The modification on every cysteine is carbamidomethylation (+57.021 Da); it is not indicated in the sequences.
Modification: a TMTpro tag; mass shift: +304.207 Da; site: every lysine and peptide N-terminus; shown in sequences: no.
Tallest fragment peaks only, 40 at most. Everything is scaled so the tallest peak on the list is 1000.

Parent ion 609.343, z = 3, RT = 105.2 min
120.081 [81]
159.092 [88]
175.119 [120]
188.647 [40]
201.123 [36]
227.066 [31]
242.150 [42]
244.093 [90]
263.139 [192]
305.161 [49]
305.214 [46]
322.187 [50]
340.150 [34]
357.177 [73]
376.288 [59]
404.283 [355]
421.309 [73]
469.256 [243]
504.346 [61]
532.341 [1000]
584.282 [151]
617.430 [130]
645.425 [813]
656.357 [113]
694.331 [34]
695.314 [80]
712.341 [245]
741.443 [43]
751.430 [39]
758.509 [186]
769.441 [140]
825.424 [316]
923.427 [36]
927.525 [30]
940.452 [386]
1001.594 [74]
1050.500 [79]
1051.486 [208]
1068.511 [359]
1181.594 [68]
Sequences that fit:
1) VQLLQDLQDFFR [99%]
Mods: only the fixed ones; Molecular formula: C78[13C]7H133N19[15N]2O23; Theoretical neutral mass: 1825.0059 Da; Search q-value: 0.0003; Order taken from the database: none
Fragment assignments: 120.081 is imm F | 175.119 is y1 | 242.150 is QL internal | 244.093 is QD internal | 305.161 is y2-NH3 | 305.214 is cleaved tag | 322.187 is y2 | 357.177 is LQD internal | 376.288 is a1 | 404.283 is b1 | 469.256 is y3 | 504.346 is a2 | 532.341 is b2 | 584.282 is y4 | 617.430 is a3 | 645.425 is b3 | 694.331 is y5-H2O | 695.314 is y5-NH3 | 712.341 is y5 | 758.509 is b4 | 825.424 is y6 | 923.427 is y7-NH3 | 940.452 is y7 | 1001.594 is b6 | 1050.500 is y8-H2O | 1051.486 is y8-NH3 | 1068.511 is y8 | 1181.594 is y9

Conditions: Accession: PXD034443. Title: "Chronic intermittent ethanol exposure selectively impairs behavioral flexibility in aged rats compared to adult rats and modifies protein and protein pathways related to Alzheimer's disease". The sample material stems from Rattus norvegicus. Digestion protease: trypsin. Data acquired on Q Exactive HF.